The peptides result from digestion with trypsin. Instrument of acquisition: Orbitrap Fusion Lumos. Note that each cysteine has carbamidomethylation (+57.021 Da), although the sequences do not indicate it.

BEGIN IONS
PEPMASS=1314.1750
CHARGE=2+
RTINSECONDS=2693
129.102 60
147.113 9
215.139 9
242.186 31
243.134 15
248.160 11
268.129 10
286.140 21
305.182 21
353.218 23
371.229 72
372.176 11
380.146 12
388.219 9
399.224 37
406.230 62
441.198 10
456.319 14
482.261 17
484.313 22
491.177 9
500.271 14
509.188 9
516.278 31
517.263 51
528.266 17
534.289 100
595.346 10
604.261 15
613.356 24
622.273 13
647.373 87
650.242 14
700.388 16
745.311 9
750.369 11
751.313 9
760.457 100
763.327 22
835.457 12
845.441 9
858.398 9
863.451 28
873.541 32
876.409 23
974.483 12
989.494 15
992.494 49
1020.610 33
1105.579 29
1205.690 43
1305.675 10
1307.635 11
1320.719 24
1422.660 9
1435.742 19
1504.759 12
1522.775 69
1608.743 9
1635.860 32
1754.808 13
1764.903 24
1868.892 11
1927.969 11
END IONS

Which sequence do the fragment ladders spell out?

For the precursor at m/z 1314.1750 in charge state 2+, the neutral mass is 2626.335 Da.

Beginning at water plus a proton (19.018), read the y ions from the C-terminus:
y1 147.113: +128.095 = K
y2 248.160: +101.047 = T
y3 305.182: +57.022 = G
y4 406.230: +101.048 = T
y5 534.289: +128.059 = Q
y6 647.373: +113.084 = L/I
y7 760.457: +113.084 = L/I
y8 873.541: +113.084 = L/I
y9 1020.610: +147.069 = F
y11 1205.690: +185.080 = a gap consistent with A + N, or G + Q
y12 1320.719: +115.029 = D
y13 1435.742: +115.023 = D
y14 1522.775: +87.033 = S
y15 1635.860: +113.085 = L/I
y16 1764.903: +129.043 = E
y17 1927.969: +163.066 = Y
From the last y ion up to MH+: 699.37 = a stretch of undetermined residues

Take a proton (1.007) as the start and read the b series from the N-terminus:
b2 242.186: +241.179 = a gap consistent with K + L/I
b3 371.229: +129.043 = E
b4 484.313: +113.084 = L/I
b5 613.356: +129.043 = E
b6 700.388: +87.032 = S
b7 863.451: +163.063 = Y
b8 992.494: +129.043 = E
b9 1105.579: +113.085 = L/I
b11 1307.635: +202.056 = a gap consistent with D + S
b12 1422.660: +115.025 = D
b? 1754.808: +332.148 = a stretch of undetermined residues

That gives <gap 241.179>ELESYELSDD<gap 185.080>FLLLQTGTK; these steps do not settle the rest. Each L may be isoleucine.

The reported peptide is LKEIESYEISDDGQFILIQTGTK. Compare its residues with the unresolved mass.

LK weighs 241.179, for the gap of 241.179.
GQ weighs 185.080, for the gap of 185.080.
The whole peptide comes to 2626.338 Da, against 2626.335 measured.

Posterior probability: 0.99
Fragment matches: 147.113 [y1]; 248.160 [y2]; 305.182 [y3]; 406.230 [y4]; 534.289 [y5]; 647.373 [y6]; 760.457 [y7]; 873.541 [y8]; 1020.610 [y9]; 1205.690 [y11]; 1320.719 [y12]; 1435.742 [y13]; 1522.775 [y14]; 1635.860 [y15]; 1764.903 [y16]; 1927.969 [y17]; 242.186 [b2]; 371.229 [b3]; 484.313 [b4]; 613.356 [b5]; 700.388 [b6]; 863.451 [b7]; 992.494 [b8]; 1105.579 [b9]; 1307.635 [b11]; 1422.660 [b12]; 1754.808 [b15]; 129.102 [y1-H2O]; 388.219 [y4-H2O]; 516.278 [y5-H2O]; 517.263 [y5-NH3]; 1504.759 [y14-H2O]; 353.218 [b3-H2O]; 595.346 [b5-H2O]; 845.441 [b7-H2O]; 974.483 [b8-H2O]; 456.319 [a4]; 835.457 [a7]; 1305.675 [prec-NH3^2]; 215.139 [int. EI-CO]; 243.134 [int. EI]; 372.176 [int. EIE]; 380.146 [int. ESY]; 500.271 [int. KEIE]; 509.188 [int. ESYE]